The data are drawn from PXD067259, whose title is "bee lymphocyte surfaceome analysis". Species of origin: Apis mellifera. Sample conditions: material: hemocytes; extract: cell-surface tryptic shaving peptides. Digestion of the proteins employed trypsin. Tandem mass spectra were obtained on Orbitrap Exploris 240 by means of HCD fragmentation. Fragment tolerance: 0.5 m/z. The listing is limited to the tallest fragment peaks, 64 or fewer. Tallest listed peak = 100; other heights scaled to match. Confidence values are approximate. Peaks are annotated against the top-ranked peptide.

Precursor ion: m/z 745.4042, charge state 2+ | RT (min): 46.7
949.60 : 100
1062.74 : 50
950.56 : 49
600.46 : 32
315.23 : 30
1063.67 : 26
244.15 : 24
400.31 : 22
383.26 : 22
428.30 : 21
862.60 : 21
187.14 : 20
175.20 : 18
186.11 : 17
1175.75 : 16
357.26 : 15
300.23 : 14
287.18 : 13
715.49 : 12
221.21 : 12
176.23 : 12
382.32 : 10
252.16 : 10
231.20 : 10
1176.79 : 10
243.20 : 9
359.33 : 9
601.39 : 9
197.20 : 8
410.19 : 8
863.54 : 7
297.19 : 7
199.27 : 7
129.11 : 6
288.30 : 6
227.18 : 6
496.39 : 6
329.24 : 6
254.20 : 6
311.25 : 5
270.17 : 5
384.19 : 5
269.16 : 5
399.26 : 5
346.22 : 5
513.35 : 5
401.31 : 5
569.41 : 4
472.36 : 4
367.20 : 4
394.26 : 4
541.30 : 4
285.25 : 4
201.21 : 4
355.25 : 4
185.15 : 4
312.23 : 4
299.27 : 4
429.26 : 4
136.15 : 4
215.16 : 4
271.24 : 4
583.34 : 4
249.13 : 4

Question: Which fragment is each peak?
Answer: 949.60 (y8) | 1062.74 (y9) | 950.56 (y8 isotope) | 600.46 (y5) | 315.23 (b4) | 1063.67 (y9 isotope) | 400.31 (a5) | 428.30 (b5) | 862.60 (y7) | 175.20 (y1) | 186.11 (b3) | 1175.75 (y10) | 287.18 (a4) | 715.49 (y6) | 1176.79 (y10 isotope) | 359.33 (y3) | 601.39 (y5 isotope) | 410.19 (b5-H2O) | 863.54 (y7 isotope) | 297.19 (b4-H2O) | 129.11 (b2) | 288.30 (y2) | 513.35 (a6) | 472.36 (y4) | 541.30 (b6) | 429.26 (b5 isotope) | 583.34 (y5-NH3)

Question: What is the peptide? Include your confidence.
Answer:
1. AGGELISFDQLALR: firm

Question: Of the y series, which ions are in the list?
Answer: y1, y2, y3, y4, y5, y6, y7, y8, y9 and y10.

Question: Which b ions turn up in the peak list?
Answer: b2, b3, b4, b5 and b6.

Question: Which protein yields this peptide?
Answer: Large ribosomal subunit protein eL18 (102654426, A0A7M7GSV9), residues 116 to 129.

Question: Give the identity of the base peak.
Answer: Peak at m/z 949.60, assigned y8: the last 8 residues (SFDQLALR), charge 1+.